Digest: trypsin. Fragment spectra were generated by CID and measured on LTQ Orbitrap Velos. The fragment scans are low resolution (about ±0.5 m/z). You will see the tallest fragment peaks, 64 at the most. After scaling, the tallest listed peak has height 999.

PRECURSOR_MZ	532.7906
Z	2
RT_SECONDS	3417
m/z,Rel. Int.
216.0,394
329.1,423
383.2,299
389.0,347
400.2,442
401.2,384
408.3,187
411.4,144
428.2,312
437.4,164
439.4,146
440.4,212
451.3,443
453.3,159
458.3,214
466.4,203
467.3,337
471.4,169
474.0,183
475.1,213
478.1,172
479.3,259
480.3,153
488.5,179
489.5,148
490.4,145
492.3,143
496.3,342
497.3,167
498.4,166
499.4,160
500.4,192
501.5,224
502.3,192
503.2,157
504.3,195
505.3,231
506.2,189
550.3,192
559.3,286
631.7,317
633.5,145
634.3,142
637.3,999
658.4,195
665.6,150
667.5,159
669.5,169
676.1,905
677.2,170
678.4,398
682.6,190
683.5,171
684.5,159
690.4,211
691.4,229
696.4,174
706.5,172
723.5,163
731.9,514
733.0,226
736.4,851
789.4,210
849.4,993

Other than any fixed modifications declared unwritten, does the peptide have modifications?
No.

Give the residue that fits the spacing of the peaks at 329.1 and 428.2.
Gap of 99.1 observed, consistent with residue mass 99.1 for valine (V).

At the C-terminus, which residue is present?
Lysine (K).

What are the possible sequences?
SQLVSAAFNK
Confidence: very strong

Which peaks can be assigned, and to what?
- y3 +FNK, 408.3
- y4 +A, 479.3
- y5 +A, 550.3
- y6 +S, 637.3
- y7 +V, 736.4
- y8 +L, 849.4
- b2 +SQ, 216.0
- b3 +L, 329.1
- b4 +V, 428.2
- a4, 400.2

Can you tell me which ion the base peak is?
The peak at m/z 637.3 is the ion y6, which here means the last 6 residues (SAAFNK), charge 1+.

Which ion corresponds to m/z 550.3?
m/z 550.3 is due to y5, that is, the last 5 residues (AAFNK), charge 1+.

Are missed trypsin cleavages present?
There are none.

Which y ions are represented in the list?
y3, y4, y5, y6, y7 and y8.